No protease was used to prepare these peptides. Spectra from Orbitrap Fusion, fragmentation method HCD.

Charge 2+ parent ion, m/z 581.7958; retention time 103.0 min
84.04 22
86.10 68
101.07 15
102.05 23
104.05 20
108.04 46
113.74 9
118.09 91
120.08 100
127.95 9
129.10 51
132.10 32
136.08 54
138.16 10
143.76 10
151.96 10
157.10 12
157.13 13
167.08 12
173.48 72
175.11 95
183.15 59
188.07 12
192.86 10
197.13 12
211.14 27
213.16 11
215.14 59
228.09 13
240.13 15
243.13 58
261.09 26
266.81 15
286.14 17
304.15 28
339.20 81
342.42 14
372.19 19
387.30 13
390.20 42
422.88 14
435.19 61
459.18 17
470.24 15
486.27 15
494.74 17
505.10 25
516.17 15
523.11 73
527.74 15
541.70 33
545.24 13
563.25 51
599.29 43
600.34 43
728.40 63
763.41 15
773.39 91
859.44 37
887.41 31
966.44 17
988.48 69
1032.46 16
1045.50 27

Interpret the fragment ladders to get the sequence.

The precursor is at m/z 581.7958, its charge is 2+, and its neutral mass is 1161.577 Da.

The y-ion series, read from the C-terminus, with a start of 19.018 (water plus a proton):
y1 118.09: +99.07 = V
y2 175.11: +57.02 = G
y3 304.15: +129.04 = E
y4 435.19: +131.04 = M
y5 563.25: +128.06 = Q
y7 773.39: +210.14 = tentatively L/I + P, order unknown
Mass difference, last y ion to MH+: 389.19 = a gap, not read here

b fragments, read from the N-terminus, starting with one proton (1.007):
b2 243.13: +242.12 = tentatively E + L/I, or K + N, order unknown
b3 390.20: +147.07 = F
b5 600.34: +210.14 = tentatively L/I + P, order unknown
b6 728.40: +128.06 = Q
b7 859.44: +131.04 = M
b8 988.48: +129.04 = E
b9 1045.50: +57.02 = G
Spacing between the final b ion and MH+ minus water: 99.07 = V

That gives [242.12 Da]F[210.14 Da]QMEGV; these steps do not settle the rest.

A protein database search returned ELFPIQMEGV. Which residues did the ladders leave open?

242.12: EL, 242.127 by calculation
210.14: PI, 210.137 by calculation
The peptide's calculated mass is 1161.574 Da.

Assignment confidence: almost certain
Labelled peaks: 84.04 Imm-E-H2O; 86.10 Imm-L/I; 101.07 Imm-Q; 102.05 a1; 104.05 Imm-M; 118.09 y1; 120.08 Imm-F; 157.10 y2-H2O; 175.11 y2; 183.15 int. PI-CO; 211.14 int. PI; 215.14 a2; 243.13 b2; 261.09 int. ME; 286.14 y3-H2O; 304.15 y3; 339.20 int. PIQ; 372.19 b3-H2O; 390.20 b3; 435.19 y4; 470.24 int. PIQM; 486.27 int. FPIQ; 545.24 y5-H2O; 563.25 y5; 599.29 int. PIQME; 600.34 b5; 728.40 b6; 773.39 y7; 859.44 b7; 988.48 b8; 1045.50 b9